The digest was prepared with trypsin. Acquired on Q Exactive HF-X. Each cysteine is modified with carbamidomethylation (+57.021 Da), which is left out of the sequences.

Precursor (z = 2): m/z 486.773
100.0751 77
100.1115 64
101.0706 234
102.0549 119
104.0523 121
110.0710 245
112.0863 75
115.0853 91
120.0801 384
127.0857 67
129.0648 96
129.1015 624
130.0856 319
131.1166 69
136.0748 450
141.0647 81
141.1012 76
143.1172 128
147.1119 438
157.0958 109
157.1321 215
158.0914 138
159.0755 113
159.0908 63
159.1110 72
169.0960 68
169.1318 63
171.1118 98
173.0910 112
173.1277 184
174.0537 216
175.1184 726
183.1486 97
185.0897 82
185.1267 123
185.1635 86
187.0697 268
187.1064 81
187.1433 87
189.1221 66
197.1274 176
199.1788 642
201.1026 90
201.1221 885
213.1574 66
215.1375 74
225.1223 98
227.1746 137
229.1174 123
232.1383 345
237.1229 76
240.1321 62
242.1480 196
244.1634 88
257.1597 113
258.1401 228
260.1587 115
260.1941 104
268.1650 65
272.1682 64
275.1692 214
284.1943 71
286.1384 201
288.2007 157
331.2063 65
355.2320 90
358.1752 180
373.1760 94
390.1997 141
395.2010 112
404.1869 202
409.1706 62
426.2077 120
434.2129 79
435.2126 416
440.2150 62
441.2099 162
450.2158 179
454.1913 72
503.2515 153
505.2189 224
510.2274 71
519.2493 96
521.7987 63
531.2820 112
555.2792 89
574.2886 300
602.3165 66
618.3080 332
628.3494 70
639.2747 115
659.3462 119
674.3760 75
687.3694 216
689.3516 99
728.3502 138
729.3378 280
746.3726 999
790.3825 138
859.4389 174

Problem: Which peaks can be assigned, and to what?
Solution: 147.1119 (y1) | 275.1692 (y2) | 390.1997 (y3) | 505.2189 (y4) | 618.3080 (y5) | 746.3726 (y6) | 859.4389 (y7) | 227.1746 (b2) | 355.2320 (b3) | 129.1015 (y1-H2O) | 130.0856 (y1-NH3) | 257.1597 (y2-H2O) | 258.1401 (y2-NH3) | 373.1760 (y3-NH3) | 728.3502 (y6-H2O) | 729.3378 (y6-NH3) | 199.1788 (a2) | 101.0706 (imm Q)

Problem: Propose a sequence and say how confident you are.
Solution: ILQIDDQK - confident